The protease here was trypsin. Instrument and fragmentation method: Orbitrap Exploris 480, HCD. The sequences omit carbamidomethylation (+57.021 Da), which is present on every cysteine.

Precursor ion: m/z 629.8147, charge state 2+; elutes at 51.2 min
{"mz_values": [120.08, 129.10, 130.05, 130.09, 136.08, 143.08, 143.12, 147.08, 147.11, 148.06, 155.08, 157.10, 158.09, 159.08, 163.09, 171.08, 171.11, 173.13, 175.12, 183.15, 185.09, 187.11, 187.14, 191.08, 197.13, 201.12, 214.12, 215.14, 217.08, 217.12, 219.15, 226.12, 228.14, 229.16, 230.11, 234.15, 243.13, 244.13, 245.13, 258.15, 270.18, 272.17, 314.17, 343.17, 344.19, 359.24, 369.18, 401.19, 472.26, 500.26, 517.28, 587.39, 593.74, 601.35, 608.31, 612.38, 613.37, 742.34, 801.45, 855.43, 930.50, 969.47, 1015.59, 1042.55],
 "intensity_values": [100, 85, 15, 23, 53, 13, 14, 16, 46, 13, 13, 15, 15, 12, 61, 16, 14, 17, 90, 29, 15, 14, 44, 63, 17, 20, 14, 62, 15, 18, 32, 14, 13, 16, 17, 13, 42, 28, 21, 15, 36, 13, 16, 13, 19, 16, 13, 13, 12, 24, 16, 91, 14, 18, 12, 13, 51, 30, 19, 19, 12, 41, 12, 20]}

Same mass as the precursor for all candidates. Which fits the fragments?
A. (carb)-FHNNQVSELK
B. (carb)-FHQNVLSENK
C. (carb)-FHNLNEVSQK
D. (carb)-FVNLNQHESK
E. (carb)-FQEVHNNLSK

D, sequence (carb)-FVNLNQHESK. b and y ions that find a matching peak: 2 for A, 2 for B, 2 for C, 8 for D and 3 for E.

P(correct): 90%
Annotated peaks: {"120.08": "imm. F", "129.10": "y1-18", "130.09": "y1-17", "147.11": "y1", "163.09": "a1", "191.08": "b1", "217.12": "y2-17", "234.15": "y2", "500.26": "y4", "517.28": "b4", "742.34": "y6", "855.43": "y7", "969.47": "y8"}